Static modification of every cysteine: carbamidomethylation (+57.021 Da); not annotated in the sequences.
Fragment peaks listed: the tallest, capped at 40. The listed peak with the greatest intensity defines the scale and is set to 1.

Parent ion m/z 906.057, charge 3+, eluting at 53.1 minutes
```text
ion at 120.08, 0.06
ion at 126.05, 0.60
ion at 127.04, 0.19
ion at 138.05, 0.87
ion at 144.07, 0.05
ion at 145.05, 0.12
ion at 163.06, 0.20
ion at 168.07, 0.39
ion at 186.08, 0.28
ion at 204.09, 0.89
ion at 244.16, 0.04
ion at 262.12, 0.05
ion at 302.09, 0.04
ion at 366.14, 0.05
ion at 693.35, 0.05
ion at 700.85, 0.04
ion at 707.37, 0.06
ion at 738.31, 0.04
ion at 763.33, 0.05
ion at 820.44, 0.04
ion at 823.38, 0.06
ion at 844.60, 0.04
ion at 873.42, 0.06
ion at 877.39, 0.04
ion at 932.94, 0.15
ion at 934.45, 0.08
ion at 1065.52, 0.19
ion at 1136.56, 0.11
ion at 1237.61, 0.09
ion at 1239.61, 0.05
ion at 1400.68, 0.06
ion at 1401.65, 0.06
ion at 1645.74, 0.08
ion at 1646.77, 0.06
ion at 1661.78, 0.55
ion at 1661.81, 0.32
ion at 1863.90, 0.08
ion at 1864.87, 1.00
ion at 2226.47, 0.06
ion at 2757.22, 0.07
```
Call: FN[Glycan:HexNAc2Hex4]YTAMNLFCRPK
P(correct): 0.90
Chemical formula: C115H178N22O49S2 | Calculated monoisotopic mass: 2715.1554 Da | Share of listed intensity explained: 68% | Taxon: Apis mellifera | Measured neutral mass: 2715.149 Da | Order not shown by the fragments: F1-N2, M6-N7, F9-R11, P12-K13
Labelled peaks:
- 120.08: immonium F
- 138.05: HexNAc fragment oxonium
- 144.07: HexNAc fragment oxonium
- 168.07: HexNAc-2H2O oxonium
- 186.08: HexNAc-H2O oxonium
- 204.09: HexNAc oxonium
- 244.16: y2
- 262.12: b2
- 366.14: HexHexNAc oxonium
- 700.85: y11++
- 707.37: y5
- 820.44: y6
- 932.94: Y1++
- 1065.52: y8
- 1136.56: y9
- 1237.61: y10
- 1400.68: y11
- 1661.78: Y0
- 1864.87: Y1

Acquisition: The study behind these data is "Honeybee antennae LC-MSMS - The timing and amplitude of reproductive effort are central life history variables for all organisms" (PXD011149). Sample species: Apis mellifera. The peptides come from proteins digested with trypsin. Spectra from Q Exactive.